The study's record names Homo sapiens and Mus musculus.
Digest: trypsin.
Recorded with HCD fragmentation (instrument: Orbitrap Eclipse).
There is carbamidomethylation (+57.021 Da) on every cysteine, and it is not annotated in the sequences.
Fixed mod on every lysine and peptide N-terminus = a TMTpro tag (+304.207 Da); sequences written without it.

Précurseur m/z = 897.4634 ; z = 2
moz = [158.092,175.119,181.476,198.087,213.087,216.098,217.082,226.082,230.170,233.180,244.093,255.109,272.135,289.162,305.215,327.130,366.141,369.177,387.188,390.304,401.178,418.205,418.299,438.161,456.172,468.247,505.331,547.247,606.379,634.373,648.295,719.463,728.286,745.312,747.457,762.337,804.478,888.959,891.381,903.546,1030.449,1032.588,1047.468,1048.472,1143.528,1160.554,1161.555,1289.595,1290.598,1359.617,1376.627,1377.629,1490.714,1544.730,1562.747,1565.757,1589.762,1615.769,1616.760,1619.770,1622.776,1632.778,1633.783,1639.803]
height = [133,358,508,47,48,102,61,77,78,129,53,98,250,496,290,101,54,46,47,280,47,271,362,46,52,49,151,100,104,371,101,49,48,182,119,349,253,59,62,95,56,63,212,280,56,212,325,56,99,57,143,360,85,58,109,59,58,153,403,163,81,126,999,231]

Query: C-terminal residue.
R = arginine.

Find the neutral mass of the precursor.
1792.912 Da = 2 × (m/z − 1.00728).

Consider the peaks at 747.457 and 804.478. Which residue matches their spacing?
The separation is 57.021, consistent with glycine (G) at residue mass 57.021.

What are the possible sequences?
LSQ[Deamidated]IGVENTEENR, probability 99%

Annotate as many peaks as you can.
mz,ion
158.092,y1-NH3
175.119,y1
198.087,int. NT-H2O
216.098,int. NT
217.082,int. SQ[Deamidated]
226.082,int. EN-H2O
244.093,int. EN
272.135,y2-NH3
289.162,y2
305.215,tag ion
387.188,int. SQ[Deamidated]IG
390.304,a1
401.178,y3-NH3
418.205,y3
418.299,b1
505.331,b2
547.247,y4
606.379,a3
634.373,b3
648.295,y5
719.463,a4
745.312,y6-NH3
747.457,b4
762.337,y6
804.478,b5
891.381,y7
903.546,b6
1030.449,y9-NH3
1032.588,b7
1047.468,y9
1143.528,y10-NH3
1160.554,y10
1289.595,y11
1376.627,y12

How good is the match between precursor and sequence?
m/z (calc) = 897.4637; error = -0.3 ppm.